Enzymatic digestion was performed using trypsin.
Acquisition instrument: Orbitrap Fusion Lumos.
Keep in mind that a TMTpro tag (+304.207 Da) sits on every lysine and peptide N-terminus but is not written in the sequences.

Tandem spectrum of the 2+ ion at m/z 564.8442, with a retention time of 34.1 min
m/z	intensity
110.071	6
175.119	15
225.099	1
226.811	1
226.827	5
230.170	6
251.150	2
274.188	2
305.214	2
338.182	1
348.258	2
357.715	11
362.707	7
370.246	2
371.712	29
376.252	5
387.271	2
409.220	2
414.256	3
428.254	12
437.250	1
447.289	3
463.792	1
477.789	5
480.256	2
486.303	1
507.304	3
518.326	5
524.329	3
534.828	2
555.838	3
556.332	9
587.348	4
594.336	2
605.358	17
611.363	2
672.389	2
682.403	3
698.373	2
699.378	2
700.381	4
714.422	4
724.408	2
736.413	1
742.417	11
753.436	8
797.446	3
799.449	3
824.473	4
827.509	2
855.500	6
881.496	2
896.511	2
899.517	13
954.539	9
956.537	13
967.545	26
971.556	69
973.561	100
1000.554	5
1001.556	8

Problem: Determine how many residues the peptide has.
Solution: Residue count: 8.

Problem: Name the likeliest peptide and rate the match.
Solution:
#1 AAASHLVR | 99%

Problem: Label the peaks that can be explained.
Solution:
175.119  y1
274.188  y2
387.271  y3
524.329  y4
611.363  y5
682.403  y6
753.436  y7
376.252  b1
447.289  b2
518.326  b3
605.358  b4
742.417  b5
371.712  b5++
855.500  b6
428.254  b6++
477.789  b7++
370.246  y3-NH3
507.304  y4-NH3
594.336  y5-NH3
736.413  y7-NH3
587.348  b4-H2O
724.408  b5-H2O
362.707  b5-H2O++
348.258  a1
714.422  a5
827.509  a6
555.838  precursor-H2O++
556.332  precursor-NH3++
338.182  int(SHL)
409.220  int(ASHL)
437.250  int(SHLV)
110.071  H immonium
305.214  intact tag

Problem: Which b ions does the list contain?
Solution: b1, b2, b3, b4, b5, b6 and b7.

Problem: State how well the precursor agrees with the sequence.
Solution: Calculated m/z: 564.8441; error: +0.2 ppm.

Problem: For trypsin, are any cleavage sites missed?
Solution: None present.